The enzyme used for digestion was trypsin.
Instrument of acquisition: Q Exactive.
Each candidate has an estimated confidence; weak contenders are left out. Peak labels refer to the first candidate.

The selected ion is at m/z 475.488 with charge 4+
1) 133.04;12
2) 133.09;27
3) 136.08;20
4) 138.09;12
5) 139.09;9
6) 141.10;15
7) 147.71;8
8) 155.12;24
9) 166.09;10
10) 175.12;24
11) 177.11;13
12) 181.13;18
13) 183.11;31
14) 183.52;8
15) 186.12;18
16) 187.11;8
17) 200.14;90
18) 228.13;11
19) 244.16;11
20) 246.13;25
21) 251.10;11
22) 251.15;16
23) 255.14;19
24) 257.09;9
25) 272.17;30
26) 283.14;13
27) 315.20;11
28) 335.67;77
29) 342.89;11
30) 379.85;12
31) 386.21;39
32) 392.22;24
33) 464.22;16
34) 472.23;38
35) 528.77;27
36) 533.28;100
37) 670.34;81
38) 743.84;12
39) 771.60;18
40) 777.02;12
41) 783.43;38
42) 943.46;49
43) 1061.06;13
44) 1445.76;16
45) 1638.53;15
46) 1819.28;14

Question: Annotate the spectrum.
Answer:
175.12 y1 +R
272.17 y2 +P
386.21 y3 +N
533.28 y4 +F
670.34 y5 +H
335.67 y5++
783.43 y6 +L
392.22 y6++
943.46 y7 +C[+57.0215]
472.23 y7++
528.77 y8++ +L
743.84 y12++
228.13 b2 +NL
255.14 y2-NH3
200.14 a2
186.12 int(GK)
251.15 int(LH)
133.04 immonium C(cam)

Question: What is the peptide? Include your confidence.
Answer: NLGKDSNNLC[+57.0215]LHFNPR (secure)